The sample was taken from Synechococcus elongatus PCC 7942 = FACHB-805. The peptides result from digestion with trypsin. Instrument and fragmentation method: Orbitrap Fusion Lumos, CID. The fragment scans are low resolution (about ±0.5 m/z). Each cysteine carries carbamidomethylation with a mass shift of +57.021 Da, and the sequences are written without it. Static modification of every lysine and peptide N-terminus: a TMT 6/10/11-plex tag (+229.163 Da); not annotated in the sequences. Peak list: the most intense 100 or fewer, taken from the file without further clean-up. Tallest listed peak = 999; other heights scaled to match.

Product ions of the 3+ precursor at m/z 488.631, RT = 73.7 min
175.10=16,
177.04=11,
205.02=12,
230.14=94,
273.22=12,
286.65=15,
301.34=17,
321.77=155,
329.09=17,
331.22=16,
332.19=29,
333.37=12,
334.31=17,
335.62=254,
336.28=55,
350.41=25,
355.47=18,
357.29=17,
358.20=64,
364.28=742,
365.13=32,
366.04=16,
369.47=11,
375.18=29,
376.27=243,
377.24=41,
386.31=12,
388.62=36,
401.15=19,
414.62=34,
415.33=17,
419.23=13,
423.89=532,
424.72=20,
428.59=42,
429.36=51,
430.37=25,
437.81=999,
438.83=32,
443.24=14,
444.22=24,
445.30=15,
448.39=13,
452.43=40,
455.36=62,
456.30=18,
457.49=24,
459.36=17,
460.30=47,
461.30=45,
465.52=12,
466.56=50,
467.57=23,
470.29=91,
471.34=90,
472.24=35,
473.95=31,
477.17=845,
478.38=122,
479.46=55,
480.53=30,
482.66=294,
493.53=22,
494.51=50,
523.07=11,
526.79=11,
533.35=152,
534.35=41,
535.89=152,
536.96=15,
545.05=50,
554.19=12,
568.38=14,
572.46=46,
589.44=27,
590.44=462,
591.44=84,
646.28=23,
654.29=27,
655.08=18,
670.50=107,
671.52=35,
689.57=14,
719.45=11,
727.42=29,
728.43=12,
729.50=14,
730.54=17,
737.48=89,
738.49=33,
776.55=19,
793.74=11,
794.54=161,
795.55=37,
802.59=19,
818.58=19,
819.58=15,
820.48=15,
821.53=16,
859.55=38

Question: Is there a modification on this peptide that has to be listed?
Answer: No reportable modification.

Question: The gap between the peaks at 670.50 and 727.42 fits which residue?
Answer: gap=56.92; residue=glycine (G); residue mass=57.02

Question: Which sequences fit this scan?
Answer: VFGHGFLTK
Confidence: confident, 99%

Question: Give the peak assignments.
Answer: 335.62 [b(4)^2], 364.28 [b(5)^2], 376.27 [y(1)], 377.24 [y(1)+i], 437.81 [b(6)^2], 460.30 [y(2)-17], 477.17 [y(2)], 482.66 [parent-18^3], 494.51 [b(7)^2], 533.35 [b(3)], 534.35 [b(3)+i], 535.89 [b(8)-18^2], 572.46 [y(3)-18], 590.44 [y(3)], 591.44 [y(3)+i], 670.50 [b(4)], 671.52 [b(4)+i], 727.42 [b(5)], 728.43 [b(5)+i], 737.48 [y(4)], 738.49 [y(4)+i], 794.54 [y(5)], 795.55 [y(5)+i]